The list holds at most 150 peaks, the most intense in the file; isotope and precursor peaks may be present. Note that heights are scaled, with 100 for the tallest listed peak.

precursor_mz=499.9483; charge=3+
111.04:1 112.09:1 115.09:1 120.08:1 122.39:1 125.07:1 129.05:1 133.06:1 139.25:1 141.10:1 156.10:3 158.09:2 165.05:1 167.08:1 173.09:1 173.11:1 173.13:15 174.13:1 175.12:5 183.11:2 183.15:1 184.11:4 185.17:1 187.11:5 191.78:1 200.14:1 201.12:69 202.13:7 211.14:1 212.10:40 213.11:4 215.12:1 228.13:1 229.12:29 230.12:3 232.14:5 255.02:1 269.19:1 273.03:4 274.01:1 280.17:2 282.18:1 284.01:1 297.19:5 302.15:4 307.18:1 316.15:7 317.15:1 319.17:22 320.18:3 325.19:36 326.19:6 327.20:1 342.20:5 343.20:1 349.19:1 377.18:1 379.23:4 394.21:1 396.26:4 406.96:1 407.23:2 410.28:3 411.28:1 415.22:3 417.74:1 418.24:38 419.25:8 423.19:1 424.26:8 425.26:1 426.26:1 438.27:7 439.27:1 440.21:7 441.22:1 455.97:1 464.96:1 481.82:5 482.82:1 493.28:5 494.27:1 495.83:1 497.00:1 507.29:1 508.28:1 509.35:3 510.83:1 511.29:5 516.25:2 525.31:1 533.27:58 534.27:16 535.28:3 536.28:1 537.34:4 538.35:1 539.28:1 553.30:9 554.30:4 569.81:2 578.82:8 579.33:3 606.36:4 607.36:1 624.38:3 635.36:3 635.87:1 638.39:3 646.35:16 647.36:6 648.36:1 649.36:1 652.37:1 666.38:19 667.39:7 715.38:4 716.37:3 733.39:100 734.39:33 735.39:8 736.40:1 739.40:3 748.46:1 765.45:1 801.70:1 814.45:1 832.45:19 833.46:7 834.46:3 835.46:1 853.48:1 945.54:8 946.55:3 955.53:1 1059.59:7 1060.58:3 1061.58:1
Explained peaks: 112.09 -> immonium R-NH3, 158.09 -> y1-NH3, 175.12 -> y1, 183.15 -> int(LP-CO), 184.11 -> int(PN-CO), 187.11 -> int(VS), 200.14 -> int(NL-CO), 201.12 -> a2, 202.13 -> a2 13C, 211.14 -> int(LP), 212.10 -> int(PN), 213.11 -> int(PN) 13C, 215.12 -> y2-NH3, 228.13 -> int(NL), 229.12 -> b2, 230.12 -> b2 13C, 232.14 -> y2, 302.15 -> y3-NH3, 316.15 -> int(SLD), 317.15 -> int(SLD) 13C, 319.17 -> y3, 320.18 -> y3 13C, 325.19 -> int(LPN), 326.19 -> int(LPN) 13C, 327.20 -> int(LPN) 13C2, 342.20 -> b3, 343.20 -> b3 13C, 415.22 -> int(VSLD), 418.24 -> y4, 419.25 -> y4 13C, 424.26 -> int(PNLV), 425.26 -> int(PNLV) 13C, 438.27 -> int(ILPN), 494.27 -> precursor-NH3³⁺, 511.29 -> int(PNLVS), 516.25 -> y5-NH3, 525.31 -> a5, 533.27 -> y5, 534.27 -> y5 13C, 535.28 -> y5 13C2, 536.28 -> y5 13C3, 553.30 -> b5, 554.30 -> b5 13C, 569.81 -> y11-H2O²⁺, 578.82 -> y11²⁺, 579.33 -> y11²⁺ 13C, 624.38 -> int(PNLVSL), 635.36 -> y12²⁺, 635.87 -> y12²⁺ 13C, 638.39 -> a6, 646.35 -> y6, 647.36 -> y6 13C, 648.36 -> y6 13C2, 666.38 -> b6, 667.39 -> b6 13C, 715.38 -> y7-H2O, 733.39 -> y7, 734.39 -> y7 13C, 735.39 -> y7 13C2, 736.40 -> y7 13C3, 765.45 -> b7, 814.45 -> y8-H2O, 832.45 -> y8, 833.46 -> y8 13C, 834.46 -> y8 13C2, 835.46 -> y8 13C3, 945.54 -> y9, 1059.59 -> y10
Candidates, best first:
* DILPNLVSLDVSGR: high
Elemental formula: C65H112N18O22
Calculated mass: 1496.8199 Da
Precursor error: +2.1 ppm
Matched intensity: 85%
Source protein: Protein zyg-11 homolog B (ZYG11B, Q9C0D3)
Measured neutral mass: 1496.823 Da

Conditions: In terms of species, the sample is from Homo sapiens. Proteins were digested with trypsin. The fragmentation method was HCD.